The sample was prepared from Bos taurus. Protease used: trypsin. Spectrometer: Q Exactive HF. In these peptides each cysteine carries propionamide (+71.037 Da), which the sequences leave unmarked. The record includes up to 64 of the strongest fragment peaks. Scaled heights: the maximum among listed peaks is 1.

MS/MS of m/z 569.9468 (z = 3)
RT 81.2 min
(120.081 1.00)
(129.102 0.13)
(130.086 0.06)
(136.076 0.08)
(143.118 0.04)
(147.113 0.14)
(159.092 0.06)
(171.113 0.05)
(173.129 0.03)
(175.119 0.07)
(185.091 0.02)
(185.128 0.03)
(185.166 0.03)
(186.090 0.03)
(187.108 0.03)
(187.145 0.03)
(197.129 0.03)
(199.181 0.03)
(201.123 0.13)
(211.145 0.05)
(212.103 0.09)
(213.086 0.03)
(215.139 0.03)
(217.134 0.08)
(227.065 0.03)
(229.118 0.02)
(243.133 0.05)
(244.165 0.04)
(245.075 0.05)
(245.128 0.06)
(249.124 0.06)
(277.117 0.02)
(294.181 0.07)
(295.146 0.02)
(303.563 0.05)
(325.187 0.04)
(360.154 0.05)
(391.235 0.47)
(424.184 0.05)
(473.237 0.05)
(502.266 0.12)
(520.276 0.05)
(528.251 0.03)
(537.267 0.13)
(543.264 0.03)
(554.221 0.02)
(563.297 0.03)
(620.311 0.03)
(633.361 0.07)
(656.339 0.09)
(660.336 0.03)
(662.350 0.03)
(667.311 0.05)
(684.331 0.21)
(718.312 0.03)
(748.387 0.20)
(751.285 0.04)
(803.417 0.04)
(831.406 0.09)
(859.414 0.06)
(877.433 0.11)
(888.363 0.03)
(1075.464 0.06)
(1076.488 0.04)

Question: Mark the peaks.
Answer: imm(F) (120.08); y1-H2O (129.10); y1-NH3 (130.09); y1 (147.11); int PD-CO (185.09); int DL-CO (201.12); b2 (211.15); int PN (212.10); int PD (213.09); int LE-CO (215.14); int PF-CO (217.13); int ED-H2O (227.07); int DL (229.12); int LE (243.13); int ED (245.08); int PF (245.13); int FE-CO (249.12); int FE (277.12); y2 (294.18); int FF (295.15); b3 (325.19); int PDF (360.15); y3 (391.24); int FFE (424.18); y4-H2O (502.27); y4 (520.28); b5 (537.27); y5 (633.36); a6 (656.34); b6-NH3 (667.31); b6 (684.33); y6 (748.39); b7 (831.41); y7-H2O (859.41); y7 (877.43); b9 (1075.46)

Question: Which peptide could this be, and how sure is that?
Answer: IPNPDFFEDLEPFK [99%]

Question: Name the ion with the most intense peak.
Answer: m/z 120.081 is labelled imm(F), which refers to the immonium ion of phenylalanine.

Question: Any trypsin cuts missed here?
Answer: No.

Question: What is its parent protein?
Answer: Calnexin (CANX, A7Z066), residues 403 to 416.

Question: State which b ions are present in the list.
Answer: b2, b3, b5, b6, b7 and b9.